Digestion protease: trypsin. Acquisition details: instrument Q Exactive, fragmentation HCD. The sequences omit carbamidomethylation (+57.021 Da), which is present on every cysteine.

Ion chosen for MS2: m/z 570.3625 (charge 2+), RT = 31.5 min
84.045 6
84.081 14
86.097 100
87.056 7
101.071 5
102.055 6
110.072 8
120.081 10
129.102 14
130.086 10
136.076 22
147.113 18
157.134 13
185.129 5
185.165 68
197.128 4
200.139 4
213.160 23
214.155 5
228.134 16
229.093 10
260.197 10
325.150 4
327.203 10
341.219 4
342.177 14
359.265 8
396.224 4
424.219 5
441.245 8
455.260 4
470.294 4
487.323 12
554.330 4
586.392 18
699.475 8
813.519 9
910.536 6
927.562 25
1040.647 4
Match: VLNNLVQVLK (confident)
PTMs: none; Elemental formula: C52H94N14O14; Mass error: +2.7 ppm; Intensity explained: 84%; Cleavages seen: 9 of 9; Protein match: ATP synthase subunit delta (atpH, A3DIM6); Protein's organism: Acetivibrio thermocellus; Residues whose order the peaks leave open: none
Ion assignments: 84.045: Imm-Q-NH3 | 84.081: Imm-K-NH3 | 86.097: Imm-L/I | 87.056: Imm-N | 101.071: Imm-Q | 129.102: y1-H2O | 130.086: y1-NH3 | 147.113: y1 | 185.165: a2 | 200.139: int. LN-CO | 213.160: b2 | 228.134: int. LN | 229.093: int. NN | 260.197: y2 | 327.203: b3 | 341.219: int. LVQ | 342.177: int. LNN | 359.265: y3 | 424.219: b4-NH3 | 441.245: b4 | 455.260: int. LNNL | 470.294: y4-NH3 | 487.323: y4 | 554.330: b5 | 586.392: y5 | 699.475: y6 | 813.519: y7 | 910.536: y8-NH3 | 927.562: y8 | 1040.647: y9